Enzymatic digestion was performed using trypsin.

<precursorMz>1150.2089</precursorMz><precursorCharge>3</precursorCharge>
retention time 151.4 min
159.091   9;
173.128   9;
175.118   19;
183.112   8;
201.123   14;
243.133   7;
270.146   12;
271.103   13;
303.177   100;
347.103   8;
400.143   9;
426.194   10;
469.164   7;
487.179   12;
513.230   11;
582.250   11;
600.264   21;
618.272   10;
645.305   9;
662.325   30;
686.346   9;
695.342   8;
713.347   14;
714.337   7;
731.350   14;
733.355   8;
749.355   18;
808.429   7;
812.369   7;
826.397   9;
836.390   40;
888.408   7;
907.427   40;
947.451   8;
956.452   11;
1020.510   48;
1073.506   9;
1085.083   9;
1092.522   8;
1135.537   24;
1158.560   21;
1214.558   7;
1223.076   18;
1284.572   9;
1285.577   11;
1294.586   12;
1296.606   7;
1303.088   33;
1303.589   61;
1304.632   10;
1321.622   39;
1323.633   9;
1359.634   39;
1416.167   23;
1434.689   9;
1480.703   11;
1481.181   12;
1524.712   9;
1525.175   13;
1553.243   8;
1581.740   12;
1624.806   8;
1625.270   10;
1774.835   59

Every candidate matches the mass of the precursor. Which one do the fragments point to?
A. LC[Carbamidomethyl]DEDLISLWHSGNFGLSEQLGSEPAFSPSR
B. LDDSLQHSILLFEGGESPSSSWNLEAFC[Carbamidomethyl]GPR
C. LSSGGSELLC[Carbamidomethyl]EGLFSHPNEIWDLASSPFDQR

The answer is C, LSSGGSELLC[Carbamidomethyl]EGLFSHPNEIWDLASSPFDQR. Tally of matched b and y ions: 1 for A, 3 for B and 22 for C.

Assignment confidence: 99%
Peak assignments: 303.177 is y2, 1303.589 is y22^2 iso1, 1774.835 is y15, 1020.510 is y9, 836.390 is y7, 907.427 is y8, 1359.634 is y23^2, 1321.622 is y11, 1303.088 is y22^2, 662.325 is y5, 1135.537 is y10, 1416.167 is y24^2, 1158.560 is y20^2, 600.264 is b7-H2O, 175.118 is y1, 749.355 is y6, 1223.076 is y21^2, 713.347 is b8-H2O, 731.350 is b8, 201.123 is b2, 270.146 is b3-H2O, 1294.586 is y22-NH3^2, 956.452 is y16^2, 1480.703 is y25^2, 618.272 is b7, 1434.689 is y12, 159.091 is imm W, 1073.506 is y18^2, 645.305 is y5-NH3, 173.128 is a2, 947.451 is y16-H2O^2, 183.112 is b2-H2O, 347.103 is internal C[Carbamidomethyl]EG, 1214.558 is y21-NH3^2, 243.133 is internal EL